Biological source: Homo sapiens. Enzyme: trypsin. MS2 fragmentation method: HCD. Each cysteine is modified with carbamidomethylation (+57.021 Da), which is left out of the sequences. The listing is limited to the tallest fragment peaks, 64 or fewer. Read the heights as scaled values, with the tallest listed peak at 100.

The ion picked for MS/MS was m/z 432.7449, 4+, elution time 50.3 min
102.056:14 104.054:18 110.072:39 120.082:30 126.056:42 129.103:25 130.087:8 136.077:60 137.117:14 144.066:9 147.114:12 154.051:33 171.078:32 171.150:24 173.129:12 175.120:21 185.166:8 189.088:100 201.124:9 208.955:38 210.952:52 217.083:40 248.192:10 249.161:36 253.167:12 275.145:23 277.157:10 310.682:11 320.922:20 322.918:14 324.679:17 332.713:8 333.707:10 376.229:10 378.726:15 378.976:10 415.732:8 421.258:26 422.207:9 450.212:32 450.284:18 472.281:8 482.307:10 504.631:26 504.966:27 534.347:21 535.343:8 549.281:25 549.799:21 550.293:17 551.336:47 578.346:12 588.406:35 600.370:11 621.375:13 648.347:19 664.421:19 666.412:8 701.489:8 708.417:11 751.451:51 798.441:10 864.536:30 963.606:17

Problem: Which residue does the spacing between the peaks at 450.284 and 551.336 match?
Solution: The gap equals 101.052 and corresponds to threonine (T), which has a residue mass of 101.048.

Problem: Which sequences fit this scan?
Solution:
#1 SEPSQHVVLSLTFKR [0.99]

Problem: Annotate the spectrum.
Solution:
  102.056 E immonium
  110.072 H immonium
  120.082 F immonium
  175.120 y1
  189.088 a2
  217.083 b2
  332.713 y5 2+
  376.229 y6 2+
  378.726 y13 4+
  378.976 y13 4+ isotope
  450.212 int PSQH
  450.284 y3
  472.281 y12 3+
  482.307 y8 2+
  504.631 y13 3+
  504.966 y13 3+ isotope
  549.281 int PSQHV
  551.336 y4
  600.370 y10 2+
  648.347 int PSQHVV
  664.421 y5
  751.451 y6
  864.536 y7
  963.606 y8